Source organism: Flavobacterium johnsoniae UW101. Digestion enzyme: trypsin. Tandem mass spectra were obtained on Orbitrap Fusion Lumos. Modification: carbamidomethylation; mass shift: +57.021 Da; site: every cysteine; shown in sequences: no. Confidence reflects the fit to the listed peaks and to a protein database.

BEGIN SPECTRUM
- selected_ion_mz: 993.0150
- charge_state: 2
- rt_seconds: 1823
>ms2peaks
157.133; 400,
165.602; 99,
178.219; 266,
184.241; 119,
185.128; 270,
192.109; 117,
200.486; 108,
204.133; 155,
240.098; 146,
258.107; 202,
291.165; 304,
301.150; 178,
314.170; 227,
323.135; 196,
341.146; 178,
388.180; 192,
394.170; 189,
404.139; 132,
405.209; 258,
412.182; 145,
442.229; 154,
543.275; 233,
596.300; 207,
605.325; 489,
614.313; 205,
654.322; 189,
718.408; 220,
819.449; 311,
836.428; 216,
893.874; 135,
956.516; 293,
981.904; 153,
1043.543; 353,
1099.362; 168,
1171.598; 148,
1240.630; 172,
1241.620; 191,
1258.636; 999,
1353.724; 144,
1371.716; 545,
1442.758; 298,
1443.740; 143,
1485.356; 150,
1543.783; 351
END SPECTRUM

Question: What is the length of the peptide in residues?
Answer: Residue count: 19.

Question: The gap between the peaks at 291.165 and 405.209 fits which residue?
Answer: The residue matching the gap of 114.044 is asparagine (N), residue mass 114.043.

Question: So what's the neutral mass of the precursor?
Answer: The neutral mass is 1984.015 Da, from (m/z − 1.00728) × 2.

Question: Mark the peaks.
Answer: {"a2": 157.133, "b2": 185.128, "y2": 204.133, "internal EQ-18": 240.098, "internal EQ": 258.107, "y3": 291.165, "internal QTA": 301.150, "b3": 314.170, "y4-17": 388.180, "y4": 405.209, "b4": 442.229, "b5": 543.275, "b6-18": 596.300, "y6": 605.325, "b6": 614.313, "y7": 718.408, "y8": 819.449, "y16^2": 836.428, "y9": 956.516, "y10": 1043.543, "y11": 1171.598, "y12-18": 1240.630, "y12-17": 1241.620, "y12": 1258.636, "y13": 1371.716, "y14": 1442.758}

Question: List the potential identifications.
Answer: AIEQTAISQSHTLSINSGK, near certain, 99%

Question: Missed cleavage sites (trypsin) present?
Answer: No missed cleavages.

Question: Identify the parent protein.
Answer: SusC-like TonB-dependent receptor (Fjoh_4329, A5FBT3), residues 298 to 316.